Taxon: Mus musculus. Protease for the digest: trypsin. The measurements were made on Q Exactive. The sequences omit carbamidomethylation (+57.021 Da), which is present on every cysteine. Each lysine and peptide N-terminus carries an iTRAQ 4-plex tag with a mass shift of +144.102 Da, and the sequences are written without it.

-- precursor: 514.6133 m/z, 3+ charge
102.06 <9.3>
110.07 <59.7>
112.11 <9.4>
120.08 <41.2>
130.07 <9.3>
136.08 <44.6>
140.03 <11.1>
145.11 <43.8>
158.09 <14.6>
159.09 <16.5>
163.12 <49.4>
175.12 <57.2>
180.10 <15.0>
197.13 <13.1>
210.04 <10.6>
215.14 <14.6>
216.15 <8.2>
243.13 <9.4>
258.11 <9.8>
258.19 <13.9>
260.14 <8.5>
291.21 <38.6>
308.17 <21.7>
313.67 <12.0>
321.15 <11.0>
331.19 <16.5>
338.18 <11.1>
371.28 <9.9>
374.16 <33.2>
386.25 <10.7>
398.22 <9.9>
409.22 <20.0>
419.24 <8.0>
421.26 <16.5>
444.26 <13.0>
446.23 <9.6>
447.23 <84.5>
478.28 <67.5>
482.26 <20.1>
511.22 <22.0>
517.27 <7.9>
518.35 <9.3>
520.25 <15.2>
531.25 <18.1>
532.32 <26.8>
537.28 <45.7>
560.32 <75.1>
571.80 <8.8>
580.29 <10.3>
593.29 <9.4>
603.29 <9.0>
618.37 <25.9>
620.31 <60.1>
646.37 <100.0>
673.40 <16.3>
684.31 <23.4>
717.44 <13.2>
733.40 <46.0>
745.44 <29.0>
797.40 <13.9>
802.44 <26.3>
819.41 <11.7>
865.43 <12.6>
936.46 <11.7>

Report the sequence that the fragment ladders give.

The precursor is at m/z 514.6133, its charge is 3+, and its neutral mass is 1540.818 Da.

y ions, from the C-terminus, starting at water plus a proton (19.018):
y1 175.12: +156.10 = R
y2 338.18: +163.06 = Y
y3 409.22: +71.04 = A
y4 537.28: +128.06 = Q
y5 684.31: +147.03 = M(+15.99)
y6 797.40: +113.09 = L/I
Interval from the last y ion to the full peptide (MH+): 744.43 = an open gap

b ions, from the N-terminus, starting at a proton (1.007):
b1 308.17: +307.16 = Y with the terminal +144.10
b2 421.26: +113.09 = L/I
b3 478.28: +57.02 = G
b5 646.37: +168.09 = a gap that could be A + P
b6 745.44: +99.07 = V

Partial sequence: YLG[168.09 Da]VLM(ox)QAYR. L stands for leucine or isoleucine, which have the same mass.

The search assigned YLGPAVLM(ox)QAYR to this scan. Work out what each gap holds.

Gap 168.09 -> PA (168.090)
Peptide mass: 1540.819 Da (calculated).

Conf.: very strong
Fragment assignments: immonium Y 136.08 | whole tag 145.11 | y1-NH3 158.09 | y1 175.12 | b1 308.17 | y2-NH3 321.15 | y2 338.18 | y3 409.22 | b2 421.26 | b3 478.28 | y4-NH3 520.25 | y4 537.28 | a5 618.37 | y5-CH4SO 620.31 | b5 646.37 | y5 684.31 | a6 717.44 | y6-CH4SO 733.40 | b6 745.44 | y6 797.40